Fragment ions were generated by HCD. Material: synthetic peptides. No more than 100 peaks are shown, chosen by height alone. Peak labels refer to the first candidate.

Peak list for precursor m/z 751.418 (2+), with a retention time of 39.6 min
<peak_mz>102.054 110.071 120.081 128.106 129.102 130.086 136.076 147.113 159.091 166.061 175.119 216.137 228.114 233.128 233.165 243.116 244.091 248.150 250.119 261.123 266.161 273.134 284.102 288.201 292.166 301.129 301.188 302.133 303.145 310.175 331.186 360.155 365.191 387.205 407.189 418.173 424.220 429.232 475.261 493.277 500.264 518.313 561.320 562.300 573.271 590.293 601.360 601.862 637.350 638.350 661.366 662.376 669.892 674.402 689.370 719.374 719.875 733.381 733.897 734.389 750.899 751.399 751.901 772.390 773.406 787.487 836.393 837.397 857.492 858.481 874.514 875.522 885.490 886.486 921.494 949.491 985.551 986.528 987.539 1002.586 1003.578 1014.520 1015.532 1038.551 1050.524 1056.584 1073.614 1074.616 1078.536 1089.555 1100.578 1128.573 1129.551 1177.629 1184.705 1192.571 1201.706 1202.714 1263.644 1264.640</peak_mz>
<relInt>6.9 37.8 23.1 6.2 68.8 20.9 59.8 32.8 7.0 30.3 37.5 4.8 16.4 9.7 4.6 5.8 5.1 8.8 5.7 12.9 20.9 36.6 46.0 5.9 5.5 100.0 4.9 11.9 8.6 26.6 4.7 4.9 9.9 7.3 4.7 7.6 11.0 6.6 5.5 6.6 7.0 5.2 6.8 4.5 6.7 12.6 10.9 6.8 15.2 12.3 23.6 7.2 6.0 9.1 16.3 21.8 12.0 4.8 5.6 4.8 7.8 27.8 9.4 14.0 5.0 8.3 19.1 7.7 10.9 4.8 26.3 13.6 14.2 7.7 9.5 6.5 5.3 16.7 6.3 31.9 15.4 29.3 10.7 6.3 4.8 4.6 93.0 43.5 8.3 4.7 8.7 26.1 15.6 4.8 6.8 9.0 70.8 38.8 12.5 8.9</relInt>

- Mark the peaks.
  - y1 +R, 175.119
- y2 +L, 288.201
- y4 +C(+57.02)L, 561.320
- y5 +L, 674.402
- y6 +L, 787.487
- y7 +S, 874.514
- y8 +Q, 1002.586
- y9 +A, 1073.614
- y10 +K, 1201.706
- y10++, 601.360
- y11++ +H, 669.892
- b2 +YH, 301.129
- b3 +K, 429.232
- b4 +A, 500.264
- y7-NH3, 857.492
- y8-NH3, 985.551
- y8-NH3++, 493.277
- y9-NH3, 1056.584
- y10-NH3, 1184.705
- y11-NH3++, 661.366
- a2, 273.134
- int(HK), 266.161
- int(LLC(+57.02)), 387.205
- imm(H), 110.071
- imm(Y), 136.076
- b2 isotope, 302.133
- y10++ isotope, 601.862
- y7 isotope, 875.522
- y9 isotope, 1074.616
- y10 isotope, 1202.714

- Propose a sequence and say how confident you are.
  YHKAQSLLC(+57.02)LLR (prob. 99%)

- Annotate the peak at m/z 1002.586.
  At m/z 1002.586: y8, corresponding to the last 8 residues (QSLLCLLR), charge 1+.

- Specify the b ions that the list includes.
  b2, b3 and b4.

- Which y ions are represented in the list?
  y1, y2, y4, y5, y6, y7, y8, y9, y10 and y11.